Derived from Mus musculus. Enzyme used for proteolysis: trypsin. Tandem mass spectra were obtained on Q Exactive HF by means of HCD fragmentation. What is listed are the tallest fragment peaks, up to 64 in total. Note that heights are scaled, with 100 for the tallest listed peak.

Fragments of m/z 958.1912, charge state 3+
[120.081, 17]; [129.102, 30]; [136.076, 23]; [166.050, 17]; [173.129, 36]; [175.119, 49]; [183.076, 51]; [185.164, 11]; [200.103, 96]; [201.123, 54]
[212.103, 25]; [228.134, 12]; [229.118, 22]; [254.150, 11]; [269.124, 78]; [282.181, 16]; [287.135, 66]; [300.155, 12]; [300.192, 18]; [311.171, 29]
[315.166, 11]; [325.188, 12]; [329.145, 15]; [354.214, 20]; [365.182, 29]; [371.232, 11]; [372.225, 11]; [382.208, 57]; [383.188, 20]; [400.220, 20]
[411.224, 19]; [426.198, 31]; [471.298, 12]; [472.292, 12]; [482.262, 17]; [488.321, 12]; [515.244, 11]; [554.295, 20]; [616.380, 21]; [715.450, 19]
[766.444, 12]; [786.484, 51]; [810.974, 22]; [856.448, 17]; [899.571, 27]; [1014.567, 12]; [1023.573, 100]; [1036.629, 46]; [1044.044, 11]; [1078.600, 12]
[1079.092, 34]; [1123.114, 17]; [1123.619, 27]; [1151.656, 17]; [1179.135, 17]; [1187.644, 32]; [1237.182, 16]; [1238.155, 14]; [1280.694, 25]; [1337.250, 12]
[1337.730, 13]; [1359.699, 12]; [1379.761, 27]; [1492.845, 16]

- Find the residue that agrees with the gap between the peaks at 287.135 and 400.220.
  The spacing comes out at 113.085. That corresponds to leucine or isoleucine (L/I), residue mass 113.084.

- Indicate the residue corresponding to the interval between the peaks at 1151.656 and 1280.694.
  A difference of 129.038 is observed; it matches glutamate (E), residue mass 129.043.

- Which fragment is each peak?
  175.119 (y1 +R) | 488.321 (y4 +SLI) | 616.380 (y5 +Q) | 715.450 (y6 +V) | 786.484 (y7 +A) | 899.571 (y8 +L) | 1036.629 (y9 +H) | 1151.656 (y10 +D) | 1280.694 (y11 +E) | 1379.761 (y12 +V) | 1492.845 (y13 +L) | 810.974 (y14^2 +K) | 1023.573 (y18^2) | 1123.114 (y20^2 +AQ) | 1187.644 (y21^2 +E) | 1237.182 (y22^2 +V) | 1337.250 (y24^2 +SL) | 200.103 (b2 +AQ) | 287.135 (b3 +S) | 400.220 (b4 +L) | 1044.044 (b19^2) | 471.298 (y4-17) | 1014.567 (y18-18^2) | 1078.600 (y19-18^2) | 1079.092 (y19-17^2) | 1179.135 (y21-17^2) | 183.076 (b2-17) | 269.124 (b3-18) | 382.208 (b4-18) | 383.188 (b4-17) | 482.262 (b5-17) | 372.225 (a4) | 173.129 (int(SL-28)) | 201.123 (int(SL)) | 212.103 (int(PN)) | 228.134 (int(VQ)) | 229.118 (int(VE)) | 282.181 (int(SLV-18)) | 300.155 (int(VEA)) | 300.192 (int(SLV)) | 311.171 (int(PNV)) | 315.166 (int(VQS)) | 329.145 (int(EAQ)) | 426.198 (int(EAQP)) | 554.295 (int(PNVDK)) | 1123.619 (y20^2 iso1)

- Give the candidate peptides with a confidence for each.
  AQSLVEAQPNVDKLVEDHLAVQSLIR (firm)